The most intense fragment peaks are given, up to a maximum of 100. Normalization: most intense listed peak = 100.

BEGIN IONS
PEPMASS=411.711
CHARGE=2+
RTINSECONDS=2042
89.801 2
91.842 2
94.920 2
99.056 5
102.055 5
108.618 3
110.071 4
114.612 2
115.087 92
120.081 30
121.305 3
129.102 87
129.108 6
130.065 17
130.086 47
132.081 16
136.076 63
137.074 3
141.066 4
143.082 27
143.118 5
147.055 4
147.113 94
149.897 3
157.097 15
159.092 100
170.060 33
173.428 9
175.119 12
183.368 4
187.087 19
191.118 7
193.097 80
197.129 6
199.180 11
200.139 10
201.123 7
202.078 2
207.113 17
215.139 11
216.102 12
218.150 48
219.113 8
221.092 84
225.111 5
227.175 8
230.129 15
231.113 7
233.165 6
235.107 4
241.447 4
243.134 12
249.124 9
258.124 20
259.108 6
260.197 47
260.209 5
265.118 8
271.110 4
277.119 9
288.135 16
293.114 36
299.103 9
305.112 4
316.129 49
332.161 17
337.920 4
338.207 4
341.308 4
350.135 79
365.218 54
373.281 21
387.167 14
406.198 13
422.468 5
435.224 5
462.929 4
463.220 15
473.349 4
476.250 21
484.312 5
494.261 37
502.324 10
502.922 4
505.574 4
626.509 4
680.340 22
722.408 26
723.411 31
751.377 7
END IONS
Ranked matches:
1) AAWEFAK 99%
Modified residues: none
Chemical formula: C40H55N9O10
Theoretical neutral mass: 821.4072 Da
Residues whose order the peaks leave open: none
Assigned peaks:
imm(E): 102.055
a2: 115.087
imm(F): 120.081
y1-H2O: 129.102
y1-NH3: 130.086
b2: 143.082
y1: 147.113
imm(W): 159.092
y2-H2O: 200.139
y2-NH3: 201.123
y2: 218.150
y5-NH3²⁺: 332.161
y3: 365.218
internal AWE: 387.167
y4-H2O: 476.250
y4: 494.261
y5: 680.340
y6: 751.377

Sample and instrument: Enzyme: trypsin. The spectra come from Orbitrap Fusion, and fragmentation was by HCD.